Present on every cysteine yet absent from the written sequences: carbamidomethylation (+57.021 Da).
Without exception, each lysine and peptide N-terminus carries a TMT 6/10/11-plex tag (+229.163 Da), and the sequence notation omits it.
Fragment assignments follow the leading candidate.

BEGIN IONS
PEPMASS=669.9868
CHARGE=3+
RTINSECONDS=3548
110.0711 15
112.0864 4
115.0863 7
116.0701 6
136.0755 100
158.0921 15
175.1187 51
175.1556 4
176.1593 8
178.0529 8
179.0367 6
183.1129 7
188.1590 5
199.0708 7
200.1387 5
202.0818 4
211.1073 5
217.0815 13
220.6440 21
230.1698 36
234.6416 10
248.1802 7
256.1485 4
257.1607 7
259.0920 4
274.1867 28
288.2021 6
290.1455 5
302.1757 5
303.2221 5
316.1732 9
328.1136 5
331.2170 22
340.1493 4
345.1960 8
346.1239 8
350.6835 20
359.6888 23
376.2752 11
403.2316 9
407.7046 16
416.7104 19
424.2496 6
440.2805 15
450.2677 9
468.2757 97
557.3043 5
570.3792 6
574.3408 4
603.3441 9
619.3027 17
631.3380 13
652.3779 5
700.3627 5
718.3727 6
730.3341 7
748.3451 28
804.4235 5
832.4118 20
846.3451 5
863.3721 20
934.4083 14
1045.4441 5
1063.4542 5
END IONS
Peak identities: y1 = 175.1187, y2 = 274.1867, y3 = 403.2316, y5 = 619.3027, y6 = 748.3451, y7 = 863.3721, y8 = 934.4083, y9 = 1063.4542, b1 = 331.2170, b2 = 468.2757, b2++ = 234.6416, b3 = 631.3380, b3++ = 316.1732, b4 = 718.3727, b4++ = 359.6888, b5 = 832.4118, b5++ = 416.7104, y1-NH3 = 158.0921, y2-NH3 = 257.1607, y6-H2O = 730.3341, y7-NH3 = 846.3451, y9-H2O = 1045.4441, b2-H2O = 450.2677, b4-H2O = 700.3627, b4-H2O++ = 350.6835, b5-H2O++ = 407.7046, a1 = 303.2221, a2 = 440.2805, a3 = 603.3441, a5 = 804.4235, internal ES-H2O = 199.0708, internal SN = 202.0818, internal ES = 217.0815, internal EE = 259.0920, internal ESE-H2O = 328.1136, internal ESE = 346.1239, Imm-H = 110.0711, Imm-R-NH3 = 112.0864, Imm-Y = 136.0755, tag ion = 230.1698
Peptide: THYSNIEAN[Deamidated]ESEEVR
P(correct): 0.99
Other possibilities: none
Mods: deamidation on N9
Formula: C81[13C]4H131N22[15N]O33
Calculated monoisotopic mass: 2006.9384 Da
Matched intensity: 82%
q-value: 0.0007
Source protein: Calpain small subunit 1 (CAPNS1, P04632)
Residues: 85-99
Observed mass: 2006.939 Da

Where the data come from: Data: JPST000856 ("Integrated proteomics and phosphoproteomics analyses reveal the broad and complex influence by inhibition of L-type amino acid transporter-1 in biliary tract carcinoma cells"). Biological source: Homo sapiens. Sample conditions: strain: KKU-213; material: biliary tract cancer cells; extract: whole proteome. Cleavage enzyme: trypsin. Source instrument: Q Exactive.